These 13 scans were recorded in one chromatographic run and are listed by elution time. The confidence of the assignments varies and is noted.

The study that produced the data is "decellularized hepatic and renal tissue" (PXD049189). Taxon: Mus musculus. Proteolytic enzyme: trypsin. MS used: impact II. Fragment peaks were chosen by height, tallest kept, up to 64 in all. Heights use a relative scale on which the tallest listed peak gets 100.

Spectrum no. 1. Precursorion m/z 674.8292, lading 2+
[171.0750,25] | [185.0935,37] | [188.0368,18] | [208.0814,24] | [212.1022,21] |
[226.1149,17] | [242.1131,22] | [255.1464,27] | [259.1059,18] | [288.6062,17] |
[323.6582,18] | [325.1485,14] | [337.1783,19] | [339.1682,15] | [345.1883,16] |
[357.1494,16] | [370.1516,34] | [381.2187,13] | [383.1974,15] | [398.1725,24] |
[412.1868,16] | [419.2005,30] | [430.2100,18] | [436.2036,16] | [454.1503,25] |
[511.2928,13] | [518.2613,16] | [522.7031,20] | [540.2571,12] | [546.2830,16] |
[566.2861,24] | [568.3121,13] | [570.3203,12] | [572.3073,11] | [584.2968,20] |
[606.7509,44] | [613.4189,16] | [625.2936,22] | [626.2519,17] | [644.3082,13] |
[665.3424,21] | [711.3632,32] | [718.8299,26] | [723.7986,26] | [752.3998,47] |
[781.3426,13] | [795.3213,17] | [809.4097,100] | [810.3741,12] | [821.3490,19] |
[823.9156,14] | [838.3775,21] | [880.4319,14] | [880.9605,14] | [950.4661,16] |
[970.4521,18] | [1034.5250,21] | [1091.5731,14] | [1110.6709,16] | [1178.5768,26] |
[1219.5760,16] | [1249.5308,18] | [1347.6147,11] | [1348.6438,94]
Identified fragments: 809.4097 is y9+ | 752.3998 is y8+ | 1178.5768 is y13+ | 171.0750 is b2+ | 242.1131 is int SGP | 838.3775 is b10+ | 1034.5250 is y11+ | 821.3490 is b10-NH3+ | 412.1868 is b5+ | 546.2830 is y12++ | 339.1682 is int PSGP | 1091.5731 is y12+ | 568.3121 is y6+ | 781.3426 is b9+ | 511.2928 is y5+ | 810.3741 is a10+
Potential peptides:
- GP[Oxidation]SGPQGPSGPP[Oxidation]GPK - 65%
Observed mass: 1347.644 Da

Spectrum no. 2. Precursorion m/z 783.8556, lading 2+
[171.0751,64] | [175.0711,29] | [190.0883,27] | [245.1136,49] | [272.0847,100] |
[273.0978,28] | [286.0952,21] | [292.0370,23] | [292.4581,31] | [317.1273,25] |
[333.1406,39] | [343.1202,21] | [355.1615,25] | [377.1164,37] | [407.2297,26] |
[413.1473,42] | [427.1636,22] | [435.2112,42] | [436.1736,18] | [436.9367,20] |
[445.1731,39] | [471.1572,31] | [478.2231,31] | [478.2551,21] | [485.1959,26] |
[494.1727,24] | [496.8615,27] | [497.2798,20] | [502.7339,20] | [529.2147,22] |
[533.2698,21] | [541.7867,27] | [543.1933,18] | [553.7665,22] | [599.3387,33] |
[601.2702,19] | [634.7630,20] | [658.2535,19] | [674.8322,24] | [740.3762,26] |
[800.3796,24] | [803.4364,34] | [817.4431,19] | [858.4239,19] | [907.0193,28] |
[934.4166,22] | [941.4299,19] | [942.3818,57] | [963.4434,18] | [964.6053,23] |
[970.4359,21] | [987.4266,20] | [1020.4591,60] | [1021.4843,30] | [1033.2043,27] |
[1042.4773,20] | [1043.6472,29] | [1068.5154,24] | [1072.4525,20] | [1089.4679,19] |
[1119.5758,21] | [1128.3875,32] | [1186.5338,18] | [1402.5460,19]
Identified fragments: 272.0847 is b3-H2O+ | 1020.4591 is y9+ | 942.3818 is b10+ | 175.0711 is a2+ | 529.2147 is b6-H2O+ | 478.2551 is y4+ | 343.1202 is b4-H2O+ | 1072.4525 is b11-NH3+ | 1089.4679 is b11+ | 1402.5460 is b14-H2O+ | 858.4239 is y7-H2O+ | 963.4434 is y8+
Potential peptides:
- DSSASVGSHNFETTK - 35%
Observed mass: 1565.697 Da

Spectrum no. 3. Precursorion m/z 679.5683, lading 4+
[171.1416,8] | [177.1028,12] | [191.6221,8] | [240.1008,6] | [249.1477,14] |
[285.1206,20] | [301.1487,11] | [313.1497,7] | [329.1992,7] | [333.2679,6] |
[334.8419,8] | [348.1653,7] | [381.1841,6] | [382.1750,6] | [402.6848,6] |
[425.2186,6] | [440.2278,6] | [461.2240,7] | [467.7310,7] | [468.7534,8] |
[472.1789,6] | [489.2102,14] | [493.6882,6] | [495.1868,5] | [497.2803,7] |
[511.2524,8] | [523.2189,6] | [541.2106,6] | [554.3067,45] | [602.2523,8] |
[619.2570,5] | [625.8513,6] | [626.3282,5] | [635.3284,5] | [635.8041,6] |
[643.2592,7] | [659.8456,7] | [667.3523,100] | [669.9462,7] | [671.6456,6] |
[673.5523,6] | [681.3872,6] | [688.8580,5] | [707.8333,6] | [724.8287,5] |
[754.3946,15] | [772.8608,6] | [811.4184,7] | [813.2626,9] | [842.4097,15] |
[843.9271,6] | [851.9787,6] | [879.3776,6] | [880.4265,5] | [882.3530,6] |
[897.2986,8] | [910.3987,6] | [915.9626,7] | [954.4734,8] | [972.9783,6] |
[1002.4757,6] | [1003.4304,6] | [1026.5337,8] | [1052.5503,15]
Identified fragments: 667.3523 is y7+ | 554.3067 is y6+ | 285.1206 is int P[Oxidation]GN | 754.3946 is y8+ | 1052.5503 is y12+ | 489.2102 is b5+ | 249.1477 is y5++ | 177.1028 is a2+ | 602.2523 is b6+ | 497.2803 is y5+ | 915.9626 is y21++ | 811.4184 is y9+ | 329.1992 is y3+ | 472.1789 is b5-NH3+ | 843.9271 is y19++
Potential peptides:
- GFP[Oxidation]GNP[Oxidation]GP[Oxidation]P[Oxidation]GSP[Oxidation]GAAGHQGAIGSP[Oxidation]GPAGPR - 35%
Observed mass: 2714.244 Da

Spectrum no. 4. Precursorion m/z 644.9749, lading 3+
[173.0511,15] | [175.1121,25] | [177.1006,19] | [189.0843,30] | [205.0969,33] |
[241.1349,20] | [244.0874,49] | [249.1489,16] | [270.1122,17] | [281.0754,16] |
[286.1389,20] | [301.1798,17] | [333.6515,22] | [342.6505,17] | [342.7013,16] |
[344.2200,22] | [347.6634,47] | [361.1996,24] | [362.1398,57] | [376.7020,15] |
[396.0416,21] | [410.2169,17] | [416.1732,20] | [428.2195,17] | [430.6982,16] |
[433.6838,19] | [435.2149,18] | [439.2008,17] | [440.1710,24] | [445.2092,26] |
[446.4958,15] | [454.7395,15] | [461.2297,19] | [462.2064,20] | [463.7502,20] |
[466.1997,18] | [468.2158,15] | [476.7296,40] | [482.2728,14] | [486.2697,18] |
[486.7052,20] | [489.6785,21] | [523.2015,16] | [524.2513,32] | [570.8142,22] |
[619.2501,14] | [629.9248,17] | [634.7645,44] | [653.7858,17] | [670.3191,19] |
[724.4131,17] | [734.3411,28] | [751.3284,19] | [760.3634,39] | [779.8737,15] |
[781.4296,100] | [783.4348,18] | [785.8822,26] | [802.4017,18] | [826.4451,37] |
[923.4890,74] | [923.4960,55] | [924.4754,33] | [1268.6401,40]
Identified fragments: 923.4960 is y10+ | 1268.6401 is y14+ | 826.4451 is y9+ | 440.1710 is b5+ | 270.1122 is b3+ | 376.7020 is y8-NH3++
Potential peptides:
- DGPP[Oxidation]GPAGNSGSPGNP[Oxidation]GIAGPK - 25%
Observed mass: 1931.903 Da

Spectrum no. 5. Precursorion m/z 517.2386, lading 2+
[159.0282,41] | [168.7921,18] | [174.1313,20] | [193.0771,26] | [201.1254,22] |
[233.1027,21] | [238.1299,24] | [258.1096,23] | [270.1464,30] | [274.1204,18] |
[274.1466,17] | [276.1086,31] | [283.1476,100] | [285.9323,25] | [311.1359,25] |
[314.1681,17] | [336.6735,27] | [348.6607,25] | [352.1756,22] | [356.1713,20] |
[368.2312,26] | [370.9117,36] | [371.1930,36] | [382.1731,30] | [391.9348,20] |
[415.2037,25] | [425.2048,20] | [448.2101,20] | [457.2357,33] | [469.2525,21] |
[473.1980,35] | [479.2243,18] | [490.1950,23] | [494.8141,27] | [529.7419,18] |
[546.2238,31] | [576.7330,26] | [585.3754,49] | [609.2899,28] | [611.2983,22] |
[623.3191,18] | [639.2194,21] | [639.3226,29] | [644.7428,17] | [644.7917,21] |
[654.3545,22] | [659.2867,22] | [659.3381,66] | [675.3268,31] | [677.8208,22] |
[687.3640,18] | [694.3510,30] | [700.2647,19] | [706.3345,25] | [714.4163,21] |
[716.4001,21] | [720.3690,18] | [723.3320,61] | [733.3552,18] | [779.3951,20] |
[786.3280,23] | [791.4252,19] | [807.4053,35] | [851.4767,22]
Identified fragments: -
Potential peptides: none found
Observed mass: 1032.463 Da

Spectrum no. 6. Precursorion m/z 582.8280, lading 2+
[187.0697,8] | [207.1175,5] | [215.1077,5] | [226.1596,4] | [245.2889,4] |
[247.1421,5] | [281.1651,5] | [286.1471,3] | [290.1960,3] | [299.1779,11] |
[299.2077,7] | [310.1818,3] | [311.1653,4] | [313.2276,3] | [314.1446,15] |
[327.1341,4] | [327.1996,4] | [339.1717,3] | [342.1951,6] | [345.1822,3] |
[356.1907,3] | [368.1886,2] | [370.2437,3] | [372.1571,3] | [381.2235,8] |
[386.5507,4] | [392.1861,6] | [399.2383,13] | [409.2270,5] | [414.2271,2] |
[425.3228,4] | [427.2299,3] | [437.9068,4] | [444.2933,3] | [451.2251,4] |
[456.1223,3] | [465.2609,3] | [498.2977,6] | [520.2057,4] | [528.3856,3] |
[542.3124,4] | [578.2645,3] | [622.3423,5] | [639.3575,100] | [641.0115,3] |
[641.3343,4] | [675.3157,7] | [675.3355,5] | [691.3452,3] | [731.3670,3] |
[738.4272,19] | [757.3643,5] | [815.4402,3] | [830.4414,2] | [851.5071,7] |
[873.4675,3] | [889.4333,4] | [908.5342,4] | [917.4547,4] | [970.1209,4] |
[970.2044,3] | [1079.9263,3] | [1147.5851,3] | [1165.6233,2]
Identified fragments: 639.3575 is y7+ | 738.4272 is y8+ | 314.1446 is b5+ | 399.2383 is a6+ | 851.5071 is y9+ | 409.2270 is b6-H2O+ | 622.3423 is y7-NH3+ | 542.3124 is y6+ | 908.5342 is y10+ | 427.2299 is b6+ | 873.4675 is b12-H2O+
Potential peptides:
- GAAGGLVPGGPGVR - 85%
Mods: none; Observed mass: 1163.641 Da; Order not shown by the fragments: G1-G4, G9-R14

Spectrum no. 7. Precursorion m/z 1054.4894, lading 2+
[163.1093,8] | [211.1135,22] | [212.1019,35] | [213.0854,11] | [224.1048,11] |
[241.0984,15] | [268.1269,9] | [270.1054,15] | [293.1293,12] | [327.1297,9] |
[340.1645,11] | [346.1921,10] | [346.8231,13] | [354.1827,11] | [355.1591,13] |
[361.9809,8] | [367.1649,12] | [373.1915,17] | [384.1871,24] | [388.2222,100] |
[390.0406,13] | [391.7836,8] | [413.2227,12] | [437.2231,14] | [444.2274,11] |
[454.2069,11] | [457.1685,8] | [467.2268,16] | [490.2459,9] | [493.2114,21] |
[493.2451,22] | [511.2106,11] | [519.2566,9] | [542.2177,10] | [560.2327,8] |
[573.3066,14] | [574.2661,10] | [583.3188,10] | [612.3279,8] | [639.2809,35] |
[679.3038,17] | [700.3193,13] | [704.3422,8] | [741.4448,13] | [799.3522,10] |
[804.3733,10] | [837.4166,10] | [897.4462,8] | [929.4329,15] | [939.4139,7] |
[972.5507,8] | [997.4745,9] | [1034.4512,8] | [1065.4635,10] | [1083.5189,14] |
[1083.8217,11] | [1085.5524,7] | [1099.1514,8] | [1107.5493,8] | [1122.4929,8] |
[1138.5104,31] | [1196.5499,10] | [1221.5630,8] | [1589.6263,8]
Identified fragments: 388.2222 is y4+ | 679.3038 is b8+ | 929.4329 is y10+ | 1083.5189 is y12+ | 573.3066 is y6+ | 799.3522 is y9-NH3+ | 897.4462 is y20++
Potential peptides:
- GEAGPP[Oxidation]GPAGFAGPP[Oxidation]GADGQP[Oxidation]GAK - 35%
Observed mass: 2106.964 Da

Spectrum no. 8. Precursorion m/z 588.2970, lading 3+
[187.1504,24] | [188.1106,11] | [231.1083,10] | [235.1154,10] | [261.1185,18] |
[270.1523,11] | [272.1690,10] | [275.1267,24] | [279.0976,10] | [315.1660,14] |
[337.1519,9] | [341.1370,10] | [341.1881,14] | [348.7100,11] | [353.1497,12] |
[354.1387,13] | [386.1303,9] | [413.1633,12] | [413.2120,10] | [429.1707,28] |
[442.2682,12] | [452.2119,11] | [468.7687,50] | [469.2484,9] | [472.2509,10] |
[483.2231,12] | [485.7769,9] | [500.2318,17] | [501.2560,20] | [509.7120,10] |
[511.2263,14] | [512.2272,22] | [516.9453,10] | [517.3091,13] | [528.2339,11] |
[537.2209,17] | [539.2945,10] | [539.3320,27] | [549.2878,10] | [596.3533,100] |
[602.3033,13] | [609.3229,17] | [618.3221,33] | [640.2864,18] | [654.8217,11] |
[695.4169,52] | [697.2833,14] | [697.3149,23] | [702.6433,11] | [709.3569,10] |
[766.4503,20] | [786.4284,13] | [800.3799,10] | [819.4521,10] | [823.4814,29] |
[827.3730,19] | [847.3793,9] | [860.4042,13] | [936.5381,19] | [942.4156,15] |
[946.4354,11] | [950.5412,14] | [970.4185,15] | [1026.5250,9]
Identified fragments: 596.3533 is y6+ | 695.4169 is y7+ | 468.7687 is y10++ | 618.3221 is y13++ | 823.4814 is y9+ | 429.1707 is b5+ | 539.3320 is y5+ | 766.4503 is y8+ | 936.5381 is y10+ | 609.3229 is y13-H2O++ | 354.1387 is b4-H2O+ | 413.1633 is int P[Oxidation]GEP[Oxidation] | 528.2339 is b6+ | 272.1690 is y2+
Potential peptides:
- AGDQGVP[Oxidation]GEP[Oxidation]GAVGPLGPR - 70%
Observed mass: 1761.869 Da

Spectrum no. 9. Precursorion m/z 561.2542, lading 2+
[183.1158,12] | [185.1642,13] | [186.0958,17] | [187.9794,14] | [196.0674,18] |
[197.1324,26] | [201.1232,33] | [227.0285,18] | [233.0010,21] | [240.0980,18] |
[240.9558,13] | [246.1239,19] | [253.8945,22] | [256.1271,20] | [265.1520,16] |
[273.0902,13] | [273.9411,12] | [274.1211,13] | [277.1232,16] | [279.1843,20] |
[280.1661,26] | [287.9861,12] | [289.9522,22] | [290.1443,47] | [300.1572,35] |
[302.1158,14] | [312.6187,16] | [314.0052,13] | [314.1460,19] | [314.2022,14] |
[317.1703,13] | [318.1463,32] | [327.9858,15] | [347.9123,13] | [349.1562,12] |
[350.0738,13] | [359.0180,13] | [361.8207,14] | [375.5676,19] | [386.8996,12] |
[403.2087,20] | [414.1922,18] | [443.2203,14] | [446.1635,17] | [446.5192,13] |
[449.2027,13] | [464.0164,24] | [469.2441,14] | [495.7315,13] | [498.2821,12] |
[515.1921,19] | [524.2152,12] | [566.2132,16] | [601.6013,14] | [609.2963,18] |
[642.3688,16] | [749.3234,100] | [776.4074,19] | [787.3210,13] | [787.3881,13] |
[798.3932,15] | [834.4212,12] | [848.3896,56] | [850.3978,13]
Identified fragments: 749.3234 is y6+ | 848.3896 is y7+ | 290.1443 is y2+ | 246.1239 is a2+ | 274.1211 is b2+
Potential peptides:
- SWVSAWDDR - 40%
Observed mass: 1120.494 Da

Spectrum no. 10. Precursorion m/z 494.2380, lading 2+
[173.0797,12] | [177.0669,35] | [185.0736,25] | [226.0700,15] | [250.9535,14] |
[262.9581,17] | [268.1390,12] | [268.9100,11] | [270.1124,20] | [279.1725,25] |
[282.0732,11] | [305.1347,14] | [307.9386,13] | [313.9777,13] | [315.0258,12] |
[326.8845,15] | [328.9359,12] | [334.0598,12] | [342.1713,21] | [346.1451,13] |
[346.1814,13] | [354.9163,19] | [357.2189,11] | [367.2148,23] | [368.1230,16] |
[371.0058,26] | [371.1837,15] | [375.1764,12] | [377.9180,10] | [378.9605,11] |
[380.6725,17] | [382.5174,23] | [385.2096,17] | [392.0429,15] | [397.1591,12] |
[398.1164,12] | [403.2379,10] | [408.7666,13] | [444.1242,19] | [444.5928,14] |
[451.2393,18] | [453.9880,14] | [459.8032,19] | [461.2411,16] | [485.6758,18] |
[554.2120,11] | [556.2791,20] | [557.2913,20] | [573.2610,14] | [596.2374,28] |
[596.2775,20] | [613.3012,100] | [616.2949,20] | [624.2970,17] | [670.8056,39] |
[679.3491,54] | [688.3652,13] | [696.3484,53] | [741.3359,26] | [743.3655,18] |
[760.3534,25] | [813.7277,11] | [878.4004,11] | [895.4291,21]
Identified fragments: 613.3012 is y6+ | 596.2775 is y6-NH3+ | 556.2791 is y5+ | 380.6725 is y7++ | 346.1814 is y3+
Potential peptides:
- AGVM[Oxidation]GPP[Oxidation]GNR - 35%
Observed mass: 986.461 Da

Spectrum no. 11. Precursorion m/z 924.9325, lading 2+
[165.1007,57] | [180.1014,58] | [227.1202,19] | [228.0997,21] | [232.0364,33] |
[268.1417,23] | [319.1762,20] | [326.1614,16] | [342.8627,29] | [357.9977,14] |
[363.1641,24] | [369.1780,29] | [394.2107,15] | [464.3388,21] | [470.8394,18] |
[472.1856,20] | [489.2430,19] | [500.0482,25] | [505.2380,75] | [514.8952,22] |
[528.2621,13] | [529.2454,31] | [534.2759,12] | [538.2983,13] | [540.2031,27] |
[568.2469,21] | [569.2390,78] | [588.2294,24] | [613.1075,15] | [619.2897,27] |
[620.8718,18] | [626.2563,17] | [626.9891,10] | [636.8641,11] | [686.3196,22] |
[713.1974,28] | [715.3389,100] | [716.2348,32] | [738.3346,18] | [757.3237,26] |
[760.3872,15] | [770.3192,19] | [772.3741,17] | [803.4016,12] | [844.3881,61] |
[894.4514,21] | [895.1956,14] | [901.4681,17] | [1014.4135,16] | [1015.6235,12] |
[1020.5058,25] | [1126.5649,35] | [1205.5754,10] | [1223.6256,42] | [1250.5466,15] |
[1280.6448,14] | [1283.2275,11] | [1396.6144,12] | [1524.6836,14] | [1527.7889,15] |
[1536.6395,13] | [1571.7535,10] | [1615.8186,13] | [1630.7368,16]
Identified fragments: 715.3389 is y7+ | 569.2390 is b6+ | 505.2380 is y5+ | 1223.6256 is y13+ | 1126.5649 is y12+ | 319.1762 is y3+ | 472.1856 is int P[Oxidation]GPM[Oxidation]G | 626.2563 is b7+ | 1280.6448 is y14+ | 1524.6836 is y16+ | 1205.5754 is y13-H2O+
Potential peptides:
- GPP[Oxidation]GPM[Oxidation]GPP[Oxidation]GLAGPP[Oxidation]GESGR - 25%
- GPP[Oxidation]GP[Oxidation]MGPP[Oxidation]GLAGPP[Oxidation]GESGR - 5%
- GP[Oxidation]P[Oxidation]GPMGPP[Oxidation]GLAGPP[Oxidation]GESGR - 5%
Observed mass: 1847.850 Da

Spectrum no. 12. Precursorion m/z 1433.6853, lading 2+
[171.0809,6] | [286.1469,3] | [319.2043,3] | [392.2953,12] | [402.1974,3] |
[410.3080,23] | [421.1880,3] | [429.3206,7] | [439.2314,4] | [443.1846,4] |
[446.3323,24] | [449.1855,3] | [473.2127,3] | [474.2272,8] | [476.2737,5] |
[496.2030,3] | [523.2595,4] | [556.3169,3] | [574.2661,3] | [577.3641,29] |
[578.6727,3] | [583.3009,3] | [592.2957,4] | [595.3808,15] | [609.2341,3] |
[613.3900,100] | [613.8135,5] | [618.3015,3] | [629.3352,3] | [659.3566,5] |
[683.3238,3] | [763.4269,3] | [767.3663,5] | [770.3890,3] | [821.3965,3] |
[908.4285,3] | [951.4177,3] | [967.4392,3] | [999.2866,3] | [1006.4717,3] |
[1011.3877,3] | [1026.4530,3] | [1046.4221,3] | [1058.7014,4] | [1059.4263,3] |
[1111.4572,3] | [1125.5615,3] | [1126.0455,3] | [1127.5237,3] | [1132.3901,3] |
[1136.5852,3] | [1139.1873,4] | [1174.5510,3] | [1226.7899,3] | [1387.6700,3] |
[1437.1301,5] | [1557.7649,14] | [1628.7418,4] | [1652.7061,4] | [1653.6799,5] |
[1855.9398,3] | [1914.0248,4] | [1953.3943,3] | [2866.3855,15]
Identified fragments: 2866.3855 is parent+ | 1557.7649 is y16+ | 474.2272 is y4+ | 659.3566 is y6+ | 1387.6700 is y14+ | 286.1469 is y2-H2O+ | 770.3890 is y16-H2O++ | 1855.9398 is y19+
Potential peptides:
- GEQGPAGPP[Oxidation]GFQGLP[Oxidation]GPSGTTGEVGKP[Oxidation]GER - 30%
Observed mass: 2865.356 Da

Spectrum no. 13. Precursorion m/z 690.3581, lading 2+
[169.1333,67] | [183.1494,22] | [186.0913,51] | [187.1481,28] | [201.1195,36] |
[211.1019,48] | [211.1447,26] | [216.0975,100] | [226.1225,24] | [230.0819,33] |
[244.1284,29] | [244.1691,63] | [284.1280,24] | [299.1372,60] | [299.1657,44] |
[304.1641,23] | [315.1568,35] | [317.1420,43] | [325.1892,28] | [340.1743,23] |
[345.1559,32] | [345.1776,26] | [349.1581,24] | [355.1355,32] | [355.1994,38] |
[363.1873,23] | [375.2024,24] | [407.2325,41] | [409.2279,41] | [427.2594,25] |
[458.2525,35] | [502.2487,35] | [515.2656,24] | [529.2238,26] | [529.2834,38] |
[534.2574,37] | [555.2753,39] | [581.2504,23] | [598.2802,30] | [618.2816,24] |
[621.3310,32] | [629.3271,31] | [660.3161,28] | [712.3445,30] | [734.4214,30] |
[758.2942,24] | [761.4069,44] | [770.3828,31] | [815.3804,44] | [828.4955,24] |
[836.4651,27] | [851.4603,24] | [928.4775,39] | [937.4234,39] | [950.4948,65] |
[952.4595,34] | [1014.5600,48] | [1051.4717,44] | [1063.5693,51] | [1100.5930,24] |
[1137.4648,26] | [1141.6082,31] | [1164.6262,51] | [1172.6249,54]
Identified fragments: 216.0975 is b2+ | 950.4948 is y8+ | 299.1372 is b3-H2O+ | 1164.6262 is y10+ | 1063.5693 is y9+ | 317.1420 is b3+ | 409.2279 is y7-H2O++ | 407.2325 is y3+ | 621.3310 is y5+ | 734.4214 is y6+
Potential peptides:
- SQTIDTIVDM[Oxidation]IK - 99%
Mods: oxidation on M10; Observed mass: 1378.702 Da; Order not shown by the fragments: S1-Q2, D5-T6, V8-D9, M10-K12